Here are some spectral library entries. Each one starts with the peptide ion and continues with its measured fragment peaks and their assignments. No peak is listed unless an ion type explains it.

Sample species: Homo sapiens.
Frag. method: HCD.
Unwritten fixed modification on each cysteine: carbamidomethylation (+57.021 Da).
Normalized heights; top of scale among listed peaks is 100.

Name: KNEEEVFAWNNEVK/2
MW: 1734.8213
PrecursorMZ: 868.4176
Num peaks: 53
129.10 70 y1-H2O
130.09 12 y1-NH3
147.11 28 y1
159.09 12 W immonium
226.12 17 b2-NH3
229.09 7 int NN
243.15 18 b2
244.09 20 int NE
246.18 35 y2
354.18 12 b3-H2O
355.16 7 b3-NH3
357.21 9 y3-H2O
372.19 14 b3
373.13 11 int NEE
375.22 8 y3
483.22 8 b4-H2O
489.27 20 y4
501.23 13 b4
502.17 13 int NEEE
544.22 9 int WNNE
586.28 10 y5-NH3
603.31 45 y5
612.27 9 b5-H2O
613.25 9 b5-NH3
630.27 21 b5
681.31 7 b11^2+
701.35 14 a6
711.33 7 b6-H2O
712.32 10 b6-NH3
729.34 45 b6
737.32 7 b12-NH3^2+
745.83 12 b12^2+
772.36 9 y6-NH3
789.39 54 y6
843.40 8 y7-NH3
848.41 7 a7
859.91 36 precursor-NH3^2+
860.42 96 y7
876.41 30 b7
930.43 9 b8-NH3
947.45 41 b8
990.46 9 y8-NH3
1007.49 100 y8
1106.56 48 y9
1133.53 22 b9
1235.60 37 y10
1247.56 11 b10
1364.65 26 y11
1490.65 17 b12
1493.69 31 y12
1589.72 10 b13
1590.71 15 y13-NH3
1607.73 41 y13
Conf.: secure

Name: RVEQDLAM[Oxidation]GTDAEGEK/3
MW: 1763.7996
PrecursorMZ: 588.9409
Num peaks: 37
101.07 5 Q immonium
102.05 14 E immonium
120.08 5 b2-NH3^2+
129.10 39 y1-H2O
130.09 13 y1-NH3
131.08 6 int GT-CO
141.07 6 int GT-H2O
147.11 24 y1
159.08 10 int GT
183.08 7 int AE-H2O
187.07 7 int DA
199.07 5 int TD-H2O
201.09 8 int AE
205.06 6 int M[Oxidation]G
217.08 5 int TD
244.09 9 int QD
256.18 5 b2
258.14 6 y2-H2O
314.66 5 b5^2+
333.18 21 y3
385.22 11 b3
445.20 10 y4-NH3
462.22 6 y4
513.28 9 b4
533.26 12 y5
611.28 5 b5-NH3
628.30 100 b5
648.28 12 y6
741.39 32 b6
749.33 6 y7
784.43 13 a7
788.34 8 y8-H2O
806.35 34 y8
812.42 35 b7
889.39 12 y9-CH4SO
953.39 10 y9
960.43 7 y10-CH4SO
Conf.: secure